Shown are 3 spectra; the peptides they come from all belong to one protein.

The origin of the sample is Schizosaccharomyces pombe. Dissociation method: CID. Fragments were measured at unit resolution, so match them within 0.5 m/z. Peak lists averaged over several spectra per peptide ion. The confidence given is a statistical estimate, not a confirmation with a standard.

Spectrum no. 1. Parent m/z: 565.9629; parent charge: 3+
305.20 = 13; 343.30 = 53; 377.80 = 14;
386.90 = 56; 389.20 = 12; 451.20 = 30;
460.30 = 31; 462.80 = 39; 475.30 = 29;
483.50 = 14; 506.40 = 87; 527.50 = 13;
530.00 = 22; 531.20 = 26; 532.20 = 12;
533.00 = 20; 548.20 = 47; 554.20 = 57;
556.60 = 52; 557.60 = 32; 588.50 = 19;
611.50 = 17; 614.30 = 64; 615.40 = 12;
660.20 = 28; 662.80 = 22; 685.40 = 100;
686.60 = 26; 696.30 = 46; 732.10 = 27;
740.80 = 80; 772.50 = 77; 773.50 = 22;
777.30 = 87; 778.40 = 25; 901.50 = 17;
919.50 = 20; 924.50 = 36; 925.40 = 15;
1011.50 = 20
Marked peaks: y(7) at 685.40 | b(6) at 777.30 | b(8)^2+ at 506.40 | y(8) at 772.50 | b(5) at 614.30 | y(8)^2+ at 386.90 | y(7)^2+ at 343.30 | b(12)^2+ at 696.30 | b(7)^2+ at 462.80 | b(7) at 924.50 | y(9)^2+ at 460.30 | y(5) at 475.30 | b(13)^2+ at 732.10 | y(7) iso1 at 686.60 | b(6) iso1 at 778.40 | y(8) iso1 at 773.50 | y(10)-H2O^2+ at 533.00 | b(8) at 1011.50 | y(9) at 919.50 | y(6) at 588.50 | b(10)^2+ at 611.50 | y(9)-H2O at 901.50 | b(7) iso1 at 925.40 | y(8)-H2O^2+ at 377.80 | y(3) at 305.20 | b(6)^2+ at 389.20 | b(5) iso1 at 615.40
Possible peptides:
1) HALYEYFSPLGLASK (confident)

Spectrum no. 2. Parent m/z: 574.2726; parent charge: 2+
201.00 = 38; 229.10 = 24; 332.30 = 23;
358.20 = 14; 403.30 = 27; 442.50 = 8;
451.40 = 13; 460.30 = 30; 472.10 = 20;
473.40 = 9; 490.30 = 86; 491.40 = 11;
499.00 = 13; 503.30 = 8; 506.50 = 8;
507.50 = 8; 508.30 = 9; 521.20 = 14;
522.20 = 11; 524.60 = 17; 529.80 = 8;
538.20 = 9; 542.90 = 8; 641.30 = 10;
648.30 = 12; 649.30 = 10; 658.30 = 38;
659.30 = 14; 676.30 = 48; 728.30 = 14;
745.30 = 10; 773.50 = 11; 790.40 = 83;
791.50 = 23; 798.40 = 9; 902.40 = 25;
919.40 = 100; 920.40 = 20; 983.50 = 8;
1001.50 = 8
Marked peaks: y(8) at 919.40 | y(5) at 490.30 | y(7) at 790.40 | y(6) at 676.30 | b(5) at 658.30 | a(2) at 201.00 | y(8)^2+ at 460.30 | y(4) at 403.30 | y(8)-NH3 at 902.40 | b(2) at 229.10 | y(7) iso1 at 791.50 | y(3) at 332.30 | y(8) iso1 at 920.40 | b(4) at 472.10 | b(6)-NH3 at 728.30 | b(3) at 358.20 | y(8)-H2O^2+ at 451.40 | y(5) iso1 at 491.40 | b(6) at 745.30 | b(5)-NH3 at 641.30 | b(7)-H2O at 798.40 | b(9) at 1001.50 | b(9)-H2O at 983.50
Possible peptides:
1) DIENWSAGQK (confident)

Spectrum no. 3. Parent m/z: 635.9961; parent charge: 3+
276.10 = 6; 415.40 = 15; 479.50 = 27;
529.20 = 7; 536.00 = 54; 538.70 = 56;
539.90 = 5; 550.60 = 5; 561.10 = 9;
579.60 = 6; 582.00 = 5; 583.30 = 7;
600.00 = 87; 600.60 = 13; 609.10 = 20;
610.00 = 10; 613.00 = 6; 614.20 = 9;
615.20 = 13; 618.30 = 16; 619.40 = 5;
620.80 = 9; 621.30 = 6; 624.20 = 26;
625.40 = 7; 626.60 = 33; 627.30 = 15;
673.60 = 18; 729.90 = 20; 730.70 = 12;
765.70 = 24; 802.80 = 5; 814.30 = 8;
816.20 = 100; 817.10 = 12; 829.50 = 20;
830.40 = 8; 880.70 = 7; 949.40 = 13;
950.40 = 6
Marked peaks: y(15)^2+ at 816.20 | y(10)^2+ at 536.00 | y(9)^2+ at 479.50 | y(14)^2+ at 765.70 | y(13)^2+ at 729.90 | y(8) at 829.50 | y(12)^2+ at 673.60 | y(8)^2+ at 415.40 | b(8) at 949.40 | b(5) at 561.10 | b(14)-H2O^2+ at 814.30 | y(8) iso1 at 830.40 | b(16)^2+ at 880.70 | b(2) at 276.10 | b(8) iso1 at 950.40
Possible peptides:
1) DC(+57.02)TALQFLKPEQTIGGK (confident)

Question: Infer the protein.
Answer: Leucine aminopeptidase 2 (lap2, O94544).

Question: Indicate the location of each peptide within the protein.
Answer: DCTALQFLKPEQTIGGK (113-129), HALYEYFSPLGLASK (425-439), DIENWSAGQK (493-502).

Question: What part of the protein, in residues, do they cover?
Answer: Covered: 42 of 612 residues = 7%.